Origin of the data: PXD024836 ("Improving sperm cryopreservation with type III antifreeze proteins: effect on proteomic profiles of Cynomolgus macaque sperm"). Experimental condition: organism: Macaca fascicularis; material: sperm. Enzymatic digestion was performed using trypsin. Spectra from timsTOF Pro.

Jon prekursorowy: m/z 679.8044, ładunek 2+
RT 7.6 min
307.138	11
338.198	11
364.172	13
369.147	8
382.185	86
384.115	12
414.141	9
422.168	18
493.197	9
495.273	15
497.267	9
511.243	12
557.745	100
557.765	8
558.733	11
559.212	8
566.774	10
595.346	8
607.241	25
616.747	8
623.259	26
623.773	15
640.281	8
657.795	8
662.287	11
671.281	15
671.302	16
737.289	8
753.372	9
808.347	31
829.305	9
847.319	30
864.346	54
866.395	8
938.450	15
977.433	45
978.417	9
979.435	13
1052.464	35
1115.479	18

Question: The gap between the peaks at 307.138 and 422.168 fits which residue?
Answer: Peak-to-peak difference 115.030; matches aspartate (D), residue mass 115.027.

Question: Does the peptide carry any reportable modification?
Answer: The answer is yes: carbamidomethylation on C10.

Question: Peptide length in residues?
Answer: Residue count: 11.

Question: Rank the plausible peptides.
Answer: LMHIQENADC[Carbamidomethyl]K
Est. probability: 0.99

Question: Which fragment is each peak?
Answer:
307.138,y2
422.168,y3
493.197,y4
607.241,y5
864.346,y7
977.433,y8
557.745,y9++
623.259,y10++
382.185,b3
495.273,b4
866.395,b7
1052.464,b9
847.319,y7-NH3
364.172,b3-H2O
671.302,precursor-NH3++

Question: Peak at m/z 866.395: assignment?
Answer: The ion b7 gives the peak at m/z 866.395; it corresponds to the first 7 residues (LMHIQEN), charge 1+.

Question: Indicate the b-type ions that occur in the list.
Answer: b3, b4, b7 and b9.

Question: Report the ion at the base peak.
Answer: The signal at m/z 557.745 corresponds to y9++, namely the last 9 residues (HIQENADCK), charge 2+.

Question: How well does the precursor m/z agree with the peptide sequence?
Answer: Referenced to the computed m/z of 679.8132, the error is -13.0 ppm.